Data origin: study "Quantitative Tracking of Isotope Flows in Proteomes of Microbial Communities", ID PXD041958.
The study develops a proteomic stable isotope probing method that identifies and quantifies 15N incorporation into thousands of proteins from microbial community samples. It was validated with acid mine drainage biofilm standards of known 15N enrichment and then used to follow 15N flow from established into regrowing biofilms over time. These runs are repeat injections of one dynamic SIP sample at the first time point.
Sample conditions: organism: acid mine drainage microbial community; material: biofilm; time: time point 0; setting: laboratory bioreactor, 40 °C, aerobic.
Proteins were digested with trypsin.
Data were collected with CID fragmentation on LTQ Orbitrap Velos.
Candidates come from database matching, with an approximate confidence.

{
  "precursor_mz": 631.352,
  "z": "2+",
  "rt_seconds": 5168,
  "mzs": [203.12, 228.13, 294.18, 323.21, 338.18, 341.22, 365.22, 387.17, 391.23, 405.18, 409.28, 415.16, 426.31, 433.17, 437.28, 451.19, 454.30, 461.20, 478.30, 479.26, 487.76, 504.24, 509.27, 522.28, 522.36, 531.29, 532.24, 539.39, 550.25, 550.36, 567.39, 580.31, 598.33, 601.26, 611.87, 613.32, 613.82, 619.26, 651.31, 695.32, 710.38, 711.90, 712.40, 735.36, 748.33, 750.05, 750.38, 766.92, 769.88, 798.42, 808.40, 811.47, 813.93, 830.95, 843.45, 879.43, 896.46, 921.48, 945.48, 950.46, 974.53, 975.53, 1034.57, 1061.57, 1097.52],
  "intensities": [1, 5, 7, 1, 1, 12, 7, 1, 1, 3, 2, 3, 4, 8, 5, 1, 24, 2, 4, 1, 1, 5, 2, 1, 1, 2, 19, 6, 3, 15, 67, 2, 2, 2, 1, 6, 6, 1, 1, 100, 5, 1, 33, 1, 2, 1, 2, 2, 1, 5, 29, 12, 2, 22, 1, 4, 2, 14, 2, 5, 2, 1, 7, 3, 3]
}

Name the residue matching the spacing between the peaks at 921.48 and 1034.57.
The gap amounts to 113.09; the matching residue is leucine or isoleucine (L/I) at residue mass 113.08.

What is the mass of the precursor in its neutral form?
Subtract 1.00728 from the m/z and multiply the result by 2: 1260.689 Da.

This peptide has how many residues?
It contains 10 residues.

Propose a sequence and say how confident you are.
LNLLIPEMYR
Certainty: 99%

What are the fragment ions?
ion	m/z
y2 +YR	338.18
y5 +PEM	695.32
y6 +I	808.40
y7 +L	921.48
y8 +L	1034.57
b2 +LN	228.13
b3 +L	341.22
b4 +L	454.30
b5 +I	567.39
y8-17^2	509.27
b3-18	323.21
b4-17	437.28
b5-17	550.36
a4	426.31
a5	539.39